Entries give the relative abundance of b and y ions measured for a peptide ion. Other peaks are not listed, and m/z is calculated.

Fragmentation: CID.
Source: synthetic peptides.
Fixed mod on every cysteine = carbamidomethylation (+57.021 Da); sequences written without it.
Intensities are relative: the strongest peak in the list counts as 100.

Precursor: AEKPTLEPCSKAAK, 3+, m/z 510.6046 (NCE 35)
147.113   1 <y1> | 165.095   1 <b3^2> | 201.087   6 <b2> | 209.145   1 <y4^2> |
213.621   1 <b4^2> | 218.150   1 <y2> | 252.661   1 <y5^2> | 264.145   1 <b5^2> |
289.187   3 <y3> | 320.687   1 <b6^2> | 329.182   3 <b3> | 332.676   1 <y6^2> |
381.202   100 <y7^2> | 385.208   7 <b7^2> | 417.282   1 <y4> | 426.235   1 <b4> |
433.735   1 <b8^2> | 445.724   1 <y8^2> | 502.266   2 <y9^2> | 504.314   14 <y5> |
527.282   3 <b5> | 552.790   4 <y10^2> | 601.316   94 <y11^2> | 621.313   1 <b11^2> |
640.366   14 <b6> | 656.832   6 <b12^2> | 664.345   6 <y6> | 665.363   39 <y12^2> |
692.350   8 <b13^2> | 729.885   2 <y13^2> | 761.397   49 <y7> | 769.409   36 <b7> |
890.440   1 <y8> | 1003.524   1 <y9> | 1026.492   1 <b9> | 1104.572   1 <y10> |
1113.525   1 <b10> | 1201.625   1 <y11>

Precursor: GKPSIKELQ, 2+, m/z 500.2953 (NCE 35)
147.076   2 <y1> | 185.608   2 <b4^2> | 186.124   34 <b2> | 242.150   1 <b5^2> |
259.153   1 <y4^2> | 260.160   1 <y2> | 283.176   1 <b3> | 306.197   1 <b6^2> |
359.211   1 <y6^2> | 370.208   1 <b4> | 389.203   1 <y3> | 407.737   47 <y7^2> |
427.261   7 <b8^2> | 483.293   19 <b5> | 517.298   3 <y4> | 611.388   2 <b6> |
630.382   3 <y5> | 717.414   3 <y6> | 740.430   2 <b7> | 814.467   100 <y7> |
853.514   8 <b8>

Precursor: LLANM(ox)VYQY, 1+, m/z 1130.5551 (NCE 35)
412.255   2 <b4> | 473.203   5 <y3> | 559.291   11 <b5> | 572.271   5 <y4> |
658.359   34 <b6> | 719.307   10 <y5> | 821.423   43 <b7> | 833.350   20 <y6> |
904.387   27 <y7> | 949.481   100 <b8> | 1017.471   2 <y8>

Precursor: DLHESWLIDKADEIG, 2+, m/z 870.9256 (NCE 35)
318.166   1 <y3> | 366.177   4 <b3> | 374.180   1 <y7^2> | 433.193   1 <y4> |
441.211   2 <b7^2> | 487.264   1 <y9^2> | 495.220   9 <b4> | 504.230   1 <y5> |
555.267   1 <b9^2> | 580.303   1 <y10^2> | 582.252   6 <b5> | 619.314   1 <b10^2> |
632.325   8 <y6> | 654.833   10 <b11^2> | 688.341   1 <y12^2> | 712.346   20 <b12^2> |
747.352   14 <y7> | 756.870   23 <y13^2> | 768.331   19 <b6> | 776.868   84 <b13^2> |
813.412   8 <y14^2> | 833.410   100 <b14^2> | 860.436   7 <y8> | 881.415   22 <b7> |
973.520   9 <y9> | 994.499   38 <b8> | 1109.526   16 <b9> | 1159.599   5 <y10> |
1237.621   4 <b10> | 1246.631   8 <y11> | 1308.658   5 <b11> | 1375.674   4 <y12> |
1423.685   5 <b12> | 1512.733   1 <y13> | 1552.728   3 <b13>

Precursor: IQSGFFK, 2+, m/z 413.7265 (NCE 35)
147.113   1 <y1> | 242.150   34 <b2> | 293.155   1 <y5^2> | 294.181   1 <y2> |
329.182   3 <b3> | 357.184   3 <y6^2> | 386.203   1 <b4> | 441.250   1 <y3> |
498.271   5 <y4> | 533.272   1 <b5> | 585.303   100 <y5> | 680.340   1 <b6> |
713.362   13 <y6>

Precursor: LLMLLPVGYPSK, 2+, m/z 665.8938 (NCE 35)
227.175   6 <b2> | 234.145   1 <y2> | 325.679   1 <y6^2> | 331.198   13 <y3> |
358.216   11 <b3> | 374.205   1 <y7^2> | 430.747   1 <y8^2> | 471.300   20 <b4> |
487.289   1 <y9^2> | 494.261   4 <y4> | 551.282   4 <y5> | 552.810   11 <y10^2> |
584.384   53 <b5> | 609.352   2 <y11^2> | 650.351   1 <y6> | 681.437   1 <b6> |
747.404   100 <y7> | 780.505   3 <b7> | 837.527   3 <b8> | 860.488   25 <y8> |
973.572   15 <y9> | 1000.590   18 <b9> | 1097.643   1 <b10> | 1104.612   17 <y10> |
1184.675   1 <b11> | 1217.696   1 <y11>

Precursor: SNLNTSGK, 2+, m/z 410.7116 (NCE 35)
147.113   14 <y1> | 202.082   56 <b2> | 204.134   7 <y2> | 291.166   12 <y3> |
310.174   5 <y6^2> | 315.166   24 <b3> | 367.196   8 <y7^2> | 392.214   36 <y4> |
429.209   4 <b4> | 506.257   47 <y5> | 530.257   3 <b5> | 617.289   1 <b6> |
619.341   100 <y6> | 674.310   2 <b7> | 733.384   2 <y7>

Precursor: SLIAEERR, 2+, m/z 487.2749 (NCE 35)
175.119   38 <y1> | 201.123   31 <b2> | 295.156   2 <y4^2> | 314.207   29 <b3> |
330.675   15 <y5^2> | 331.220   100 <y2> | 385.245   8 <b4> | 387.217   32 <y6^2> |
400.219   2 <b7^2> | 460.263   31 <y3> | 514.287   11 <b5> | 589.305   8 <y4> |
643.330   73 <b6> | 660.342   19 <y5> | 773.426   7 <y6> | 799.431   33 <b7> |
886.510   1 <y7>

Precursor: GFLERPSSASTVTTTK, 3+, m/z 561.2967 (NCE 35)
175.108   1 <y3^2> | 205.097   8 <b2> | 248.160   1 <y2> | 275.166   1 <y5^2> |
302.166   1 <b5^2> | 318.181   4 <b3> | 325.690   1 <y6^2> | 349.208   1 <y3> |
369.206   2 <y7^2> | 394.208   1 <b7^2> | 404.724   1 <y8^2> | 437.725   3 <b8^2> |
447.224   2 <b4> | 448.240   4 <y9^2> | 450.256   3 <y4> | 473.243   10 <b9^2> |
516.759   4 <b10^2> | 540.283   7 <y11^2> | 549.324   51 <y5> | 567.283   1 <b11^2> |
603.325   3 <b5> | 616.817   3 <b12^2> | 650.372   4 <y6> | 667.341   1 <b13^2> |
682.854   46 <y13^2> | 700.378   1 <b6> | 717.865   1 <b14^2> | 737.404   6 <y7> |
739.396   100 <y14^2> | 768.389   1 <b15^2> | 787.410   1 <b7> | 808.441   2 <y8> |
812.931   1 <y15^2> | 874.442   1 <b8> | 895.473   2 <y9> | 945.479   1 <b9> |
982.505   1 <y10> | 1032.511   1 <b10> | 1079.558   1 <y11> | 1133.559   1 <b11> |
1232.627   1 <b12>

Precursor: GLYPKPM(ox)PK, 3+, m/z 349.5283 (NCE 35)
122.586   1 <y2^2> | 147.113   1 <y1> | 171.113   11 <b2> | 196.104   1 <y3^2> |
244.166   1 <y2> | 280.166   1 <b5^2> | 308.678   1 <y5^2> | 334.176   7 <b3> |
357.204   19 <y6^2> | 391.201   1 <y3> | 402.210   11 <b7^2> | 431.229   1 <b4> |
438.736   100 <y7^2> | 450.736   1 <b8^2> | 488.254   6 <y4> | 495.278   1 <y8^2> |
559.324   1 <b5> | 616.349   1 <y5> | 803.412   1 <b7> | 876.465   1 <y7> |
900.465   1 <b8>

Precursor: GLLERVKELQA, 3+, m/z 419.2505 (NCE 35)
171.113   20 <b2> | 218.114   1 <y2> | 284.197   3 <b3> | 285.174   1 <b5^2> |
294.671   1 <y5^2> | 331.198   1 <y3> | 334.708   3 <b6^2> | 344.205   1 <y6^2> |
398.756   7 <b7^2> | 413.239   6 <b4> | 460.240   1 <y4> | 463.277   1 <b8^2> |
486.777   11 <y8^2> | 519.819   11 <b9^2> | 543.319   68 <y9^2> | 569.341   1 <b5> |
583.848   100 <b10^2> | 588.335   1 <y5> | 668.409   2 <b6> | 687.404   1 <y6> |
796.504   1 <b7> | 1038.631   1 <b9>

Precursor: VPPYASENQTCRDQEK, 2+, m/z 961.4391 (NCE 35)
276.155   1 <y2> | 294.181   1 <b3> | 404.214   4 <y3> | 457.245   2 <b4> |
519.241   3 <y4> | 528.282   3 <b5> | 615.314   2 <b6> | 654.286   1 <y10^2> |
675.342   2 <y5> | 697.802   4 <y11^2> | 702.322   2 <b12^2> | 744.356   5 <b7> |
759.836   3 <b13^2> | 823.865   5 <b14^2> | 835.373   4 <y6> | 858.399   9 <b8> |
888.386   15 <b15^2> | 911.905   100 <y15^2> | 936.420   2 <y7> | 986.458   1 <b9> |
1064.479   3 <y8> | 1087.505   1 <b10> | 1178.522   10 <y9> | 1247.536   1 <b11> |
1307.564   6 <y10> | 1394.596   14 <y11> | 1403.637   3 <b12> | 1465.634   5 <y12> |
1518.664   10 <b13> | 1628.697   8 <y13> | 1646.723   1 <b14> | 1725.750   27 <y14>